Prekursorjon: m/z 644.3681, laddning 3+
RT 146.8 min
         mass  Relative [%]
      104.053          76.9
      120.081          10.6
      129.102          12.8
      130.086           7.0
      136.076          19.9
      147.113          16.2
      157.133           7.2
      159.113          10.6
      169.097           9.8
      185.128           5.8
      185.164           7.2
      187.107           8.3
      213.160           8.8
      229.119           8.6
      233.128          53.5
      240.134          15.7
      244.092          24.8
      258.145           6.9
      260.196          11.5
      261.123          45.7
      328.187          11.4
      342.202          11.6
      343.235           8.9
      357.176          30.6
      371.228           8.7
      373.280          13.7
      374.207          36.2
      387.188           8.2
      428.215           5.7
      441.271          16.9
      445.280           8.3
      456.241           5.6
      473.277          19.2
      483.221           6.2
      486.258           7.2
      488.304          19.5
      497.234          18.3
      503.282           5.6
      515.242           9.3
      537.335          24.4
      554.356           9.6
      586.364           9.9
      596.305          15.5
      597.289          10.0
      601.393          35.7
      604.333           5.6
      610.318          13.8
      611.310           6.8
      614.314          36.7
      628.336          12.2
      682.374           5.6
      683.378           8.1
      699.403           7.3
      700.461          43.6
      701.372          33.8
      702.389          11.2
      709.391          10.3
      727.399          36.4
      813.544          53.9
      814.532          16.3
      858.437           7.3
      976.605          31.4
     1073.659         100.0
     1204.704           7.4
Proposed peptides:
- VSAIDQLMPYLVLDILK, probability 0.99
Formula: C90H151N19O25S | Precursor error: -1.3 ppm | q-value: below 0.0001
Marked peaks:
1073.659 → y9
104.053 → M immonium
813.544 → y7
233.128 → internal PY-CO
261.123 → internal PY
700.461 → y6
614.314 → b6
727.399 → b7
374.207 → internal PYL
601.393 → y5
976.605 → y8
357.176 → internal IDQ
244.092 → internal DQ
537.335 → y9++
136.076 → Y immonium
488.304 → y4
473.277 → internal PYLV
441.271 → internal LVLD
147.113 → y1
240.134 → b3-H2O
596.305 → b6-H2O
373.280 → y3
129.102 → y1-H2O
342.202 → internal LDI
260.196 → y2
328.187 → internal VLD
159.113 → a2
709.391 → b7-H2O
597.289 → b6-NH3
169.097 → b2-H2O
343.235 → a4
213.160 → internal LV
371.228 → b4
229.119 → internal ID
187.107 → b2
387.188 → internal SAID
1204.704 → y10
858.437 → b8
699.403 → a7
157.133 → internal AI-CO
185.164 → internal LV-CO
486.258 → b5
130.086 → y1-NH3
258.145 → b3
185.128 → internal AI
428.215 → internal AIDQ

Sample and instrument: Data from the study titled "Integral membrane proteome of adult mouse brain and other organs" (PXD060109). The biological material was derived from Mus musculus. Experimental condition: genotype: wild type; material: intestine; extract: integral membrane fraction (carbonate-extracted); time: adult. The digesting enzyme was trypsin.